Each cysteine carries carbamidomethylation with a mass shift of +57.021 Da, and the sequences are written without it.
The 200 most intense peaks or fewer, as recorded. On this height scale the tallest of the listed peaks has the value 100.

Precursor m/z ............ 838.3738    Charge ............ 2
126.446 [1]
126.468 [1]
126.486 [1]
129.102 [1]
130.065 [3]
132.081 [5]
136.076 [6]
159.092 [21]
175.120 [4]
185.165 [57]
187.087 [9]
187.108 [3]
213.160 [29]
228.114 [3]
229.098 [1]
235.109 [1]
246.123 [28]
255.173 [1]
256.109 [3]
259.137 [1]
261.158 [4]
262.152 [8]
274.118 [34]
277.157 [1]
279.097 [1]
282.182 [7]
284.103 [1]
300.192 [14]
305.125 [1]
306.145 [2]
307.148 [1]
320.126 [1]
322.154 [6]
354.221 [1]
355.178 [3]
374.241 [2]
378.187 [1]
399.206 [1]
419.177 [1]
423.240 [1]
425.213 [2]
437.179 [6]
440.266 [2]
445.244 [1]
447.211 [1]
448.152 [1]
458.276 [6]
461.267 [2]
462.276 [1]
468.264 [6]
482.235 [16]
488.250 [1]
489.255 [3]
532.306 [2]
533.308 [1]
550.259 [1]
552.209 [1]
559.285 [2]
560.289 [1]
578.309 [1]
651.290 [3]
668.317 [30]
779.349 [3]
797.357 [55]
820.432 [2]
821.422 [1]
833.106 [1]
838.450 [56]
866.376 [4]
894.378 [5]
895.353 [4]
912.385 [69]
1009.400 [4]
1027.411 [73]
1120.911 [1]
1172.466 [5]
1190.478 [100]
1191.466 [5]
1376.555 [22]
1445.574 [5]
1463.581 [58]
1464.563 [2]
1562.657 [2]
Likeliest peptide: LVSWYDN(deam)EWGYSR
Probability correct: 99%
PTMs: deamidation on N7 | Chemical formula: C78H102N18O24 | Theoretical neutral mass: 1674.7314 Da | Explained intensity: 82% | Bond coverage: 12 of 12 | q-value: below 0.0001 | Protein match: Glyceraldehyde-3-phosphate dehydrogenase (GPD, Q8WZN0) | Residues the ladder does not order: none
Ions assigned:
immonium Y	136.076
immonium W	159.092
y1+	175.120
a2+	185.165
internal VS	187.108
b2+	213.160
internal SW-CO	246.123
internal SW-H2O	256.109
y2+	262.152
internal SW	274.118
internal YD	279.097
b3-H2O+	282.182
b3+	300.192
y3+	425.213
internal SWY	437.179
b4-H2O+	468.264
y4+	482.235
internal SWYD	552.209
y5-NH3+	651.290
y5+	668.317
y6-H2O+	779.349
y6+	797.357
y7-H2O+	894.378
y7-NH3+	895.353
y7+	912.385
y8-H2O+	1009.400
y8+	1027.411
y9-H2O+	1172.466
y9+	1190.478
y10+	1376.555
y11-H2O+	1445.574
y11+	1463.581
y12+	1562.657

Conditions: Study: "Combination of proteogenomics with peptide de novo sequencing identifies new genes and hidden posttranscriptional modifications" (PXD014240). The sample is from Sordaria macrospora. Recorded for this sample: strain: R19027 (wild type); genotype: wild type; genome: PRJNA391581; material: mycelium; time: 7 days; medium: BMM liquid medium; method: trypsin digestion, pH 8. The protease used was trypsin.